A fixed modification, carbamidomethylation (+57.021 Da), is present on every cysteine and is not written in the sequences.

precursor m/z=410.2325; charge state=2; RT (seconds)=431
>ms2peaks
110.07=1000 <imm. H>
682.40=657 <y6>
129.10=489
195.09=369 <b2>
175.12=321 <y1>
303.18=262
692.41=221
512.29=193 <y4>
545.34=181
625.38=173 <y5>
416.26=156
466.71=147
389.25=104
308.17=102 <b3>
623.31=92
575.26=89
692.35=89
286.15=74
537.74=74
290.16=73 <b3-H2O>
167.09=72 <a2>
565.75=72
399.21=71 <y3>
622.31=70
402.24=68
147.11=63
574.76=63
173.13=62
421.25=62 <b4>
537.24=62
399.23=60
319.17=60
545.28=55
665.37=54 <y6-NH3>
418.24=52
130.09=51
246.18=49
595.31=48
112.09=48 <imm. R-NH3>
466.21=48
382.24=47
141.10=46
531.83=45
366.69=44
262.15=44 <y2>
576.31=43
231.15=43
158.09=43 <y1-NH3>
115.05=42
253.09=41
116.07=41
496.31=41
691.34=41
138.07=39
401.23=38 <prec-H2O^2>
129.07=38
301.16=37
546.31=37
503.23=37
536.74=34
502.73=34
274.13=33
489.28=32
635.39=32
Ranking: {"HGILHSR": "high, 99%"}
Mods: none | Calculated monoisotopic mass: 818.4511 Da | Intensity explained: 47% | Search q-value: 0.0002 | Source protein: dolichyl-phosphate beta-glucosyltransferase (A0A0F7SKU9) | Position in protein: 198-204 | Residues whose order the peaks leave open: none

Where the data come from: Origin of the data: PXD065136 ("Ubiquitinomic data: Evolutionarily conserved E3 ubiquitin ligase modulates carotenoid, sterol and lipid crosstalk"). Sample species: Phaffia rhodozyma. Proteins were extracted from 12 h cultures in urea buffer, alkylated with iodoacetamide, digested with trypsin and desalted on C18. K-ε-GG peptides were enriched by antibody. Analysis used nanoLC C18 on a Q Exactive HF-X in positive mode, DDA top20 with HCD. Recorded for this sample: strain: CBS 6938; genotype: wild type; material: cells; time: 12 h culture; extract: K-ε-GG ubiquitin remnant peptide enrichment. Digestion of the proteins employed trypsin. Acquisition details: instrument Q Exactive HF-X, fragmentation HCD.